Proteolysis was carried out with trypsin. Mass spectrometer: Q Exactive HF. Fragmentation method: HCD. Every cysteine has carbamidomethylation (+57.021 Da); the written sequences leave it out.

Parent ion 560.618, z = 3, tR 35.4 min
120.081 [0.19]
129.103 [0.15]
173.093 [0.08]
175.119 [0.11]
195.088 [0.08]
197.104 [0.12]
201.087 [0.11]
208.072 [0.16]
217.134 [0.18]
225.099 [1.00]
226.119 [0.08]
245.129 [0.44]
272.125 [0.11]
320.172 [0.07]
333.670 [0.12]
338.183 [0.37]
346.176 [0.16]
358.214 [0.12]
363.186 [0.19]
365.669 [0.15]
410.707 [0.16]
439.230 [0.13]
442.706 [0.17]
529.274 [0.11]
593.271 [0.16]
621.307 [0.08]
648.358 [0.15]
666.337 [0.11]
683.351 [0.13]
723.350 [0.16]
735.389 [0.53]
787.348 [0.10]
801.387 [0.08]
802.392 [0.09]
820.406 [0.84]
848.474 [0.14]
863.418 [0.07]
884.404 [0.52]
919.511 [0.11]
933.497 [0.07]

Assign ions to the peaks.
{"225.099": "b2", "820.406": "y8-CH4SO", "884.404": "y8", "245.129": "internal PF", "338.183": "b3", "120.081": "imm F", "217.134": "internal PF-CO", "442.706": "y8^2", "593.271": "y5", "723.350": "y7-CH4SO", "410.707": "y8-CH4SO^2", "346.176": "internal TPF", "365.669": "y6^2", "683.351": "b6", "439.230": "b4", "197.104": "a2", "333.670": "y6-CH4SO^2", "358.214": "internal PFL", "529.274": "y5-CH4SO", "175.119": "y1", "787.348": "y7", "195.088": "internal GH", "621.307": "y11^2", "320.172": "b3-H2O", "933.497": "y9-CH4SO"}

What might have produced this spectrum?
SHLTPFLPGHAAM[Oxidation]ER
Conf.: 0.99

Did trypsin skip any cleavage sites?
Zero.